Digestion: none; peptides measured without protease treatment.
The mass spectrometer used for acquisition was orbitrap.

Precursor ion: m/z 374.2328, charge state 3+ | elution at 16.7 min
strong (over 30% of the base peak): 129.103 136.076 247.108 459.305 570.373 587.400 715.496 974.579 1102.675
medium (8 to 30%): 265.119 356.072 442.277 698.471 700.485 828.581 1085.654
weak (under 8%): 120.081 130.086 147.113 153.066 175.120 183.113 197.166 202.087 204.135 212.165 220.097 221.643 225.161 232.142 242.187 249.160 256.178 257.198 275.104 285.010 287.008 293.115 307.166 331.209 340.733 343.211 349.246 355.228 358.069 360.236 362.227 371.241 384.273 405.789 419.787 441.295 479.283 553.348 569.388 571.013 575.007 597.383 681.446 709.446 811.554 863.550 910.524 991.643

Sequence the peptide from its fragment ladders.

Precursor neutral mass is 1119.677 Da (m/z 374.2328, charge state 3+).

Series: y; read from: C-terminus; start: water plus a proton (19.018):
y1 147.113: +128.095 = K
y2 204.135: +57.022 = G
y3 360.236: +156.101 = R
y4 459.305: +99.069 = V
y5 587.400: +128.095 = K
y6 715.496: +128.096 = K
y7 828.581: +113.085 = L/I
y8 991.643: +163.062 = Y
Spacing between the final y ion and MH+: 129.04 = E

b-ion ladder, read starting at the N-terminus, from a single proton (1.007):
b2 293.115: +292.108 = maybe E + Y; order not shown
b? 974.579: +681.464 = an unread stretch
From: last b ion; to: whole peptide (MH+ - H2O); difference: 128.09 = K

The sequence assigned to this spectrum is EYLKKVRGK, and its computed mass is 1119.676 Da. Note that the steps do not separate L from I.

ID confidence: 99%
Assignments: 147.113 = y1; 204.135 = y2; 360.236 = y3; 459.305 = y4; 587.400 = y5; 715.496 = y6; 828.581 = y7; 991.643 = y8; 293.115 = b2; 974.579 = b8; 129.103 = y1-H2O; 130.086 = y1-NH3; 343.211 = y3-NH3; 441.295 = y4-H2O; 442.277 = y4-NH3; 221.643 = y4-NH3 2+; 570.373 = y5-NH3; 698.471 = y6-NH3; 811.554 = y7-NH3; 275.104 = b2-H2O; 479.283 = b8-NH3 2+; 265.119 = a2; 242.187 = internal LK; 256.178 = internal VR; 257.198 = internal KK; 384.273 = internal KVR; 136.076 = imm. Y